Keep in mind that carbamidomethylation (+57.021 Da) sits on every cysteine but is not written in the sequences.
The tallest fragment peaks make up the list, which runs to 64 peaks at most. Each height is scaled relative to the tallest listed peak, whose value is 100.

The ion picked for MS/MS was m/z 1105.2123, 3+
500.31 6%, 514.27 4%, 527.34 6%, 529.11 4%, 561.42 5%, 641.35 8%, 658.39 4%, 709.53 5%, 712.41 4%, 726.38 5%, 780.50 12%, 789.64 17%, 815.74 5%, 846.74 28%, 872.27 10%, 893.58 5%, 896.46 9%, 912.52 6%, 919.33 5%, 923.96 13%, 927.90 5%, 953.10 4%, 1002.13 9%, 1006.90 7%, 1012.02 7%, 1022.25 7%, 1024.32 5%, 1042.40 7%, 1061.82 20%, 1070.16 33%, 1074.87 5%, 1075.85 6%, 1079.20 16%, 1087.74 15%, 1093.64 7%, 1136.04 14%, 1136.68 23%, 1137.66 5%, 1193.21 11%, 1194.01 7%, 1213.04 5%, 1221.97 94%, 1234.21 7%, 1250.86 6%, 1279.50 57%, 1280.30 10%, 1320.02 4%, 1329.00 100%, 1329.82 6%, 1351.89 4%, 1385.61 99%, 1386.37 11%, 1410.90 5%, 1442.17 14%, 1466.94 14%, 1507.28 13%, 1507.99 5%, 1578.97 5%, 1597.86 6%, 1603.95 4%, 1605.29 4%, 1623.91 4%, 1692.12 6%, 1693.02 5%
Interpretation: [Gln->pyro-Glu]-QGDMIIVDGLNGDVIVNPTEDELIAYQDKR
Reliability: probable, 90%
Calculated mass: 3312.6184 Da
Cleavages seen: 10 of 29
Observed mass: 3312.615 Da
Order taken from the database: Q1-I6, V7-G9, L10-D13, I15-V16, P18-E20, D21-L23, Y26-R30
Identified fragments:
  500.31 a5
  641.35 b6
  709.53 y5
  780.50 y6
  789.64 y13^2+
  846.74 y14^2+
  893.58 y7
  912.52 b9
  1002.13 y17^2+
  1079.20 y19-H2O^2+
  1250.86 y10
  1410.90 b14

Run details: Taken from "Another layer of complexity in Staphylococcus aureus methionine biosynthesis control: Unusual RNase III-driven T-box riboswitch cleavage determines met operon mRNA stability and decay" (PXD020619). The material is from Staphylococcus aureus subsp. aureus str. Newman. Experimental condition: strain: Newman; material: cells; medium: chemically defined medium without methionine; treatment: methionine addition after methionine deprivation; dose: 10 mM methionine. The proteins were cleaved with trypsin. Fragment masses are of low resolution, good to about 0.5 m/z.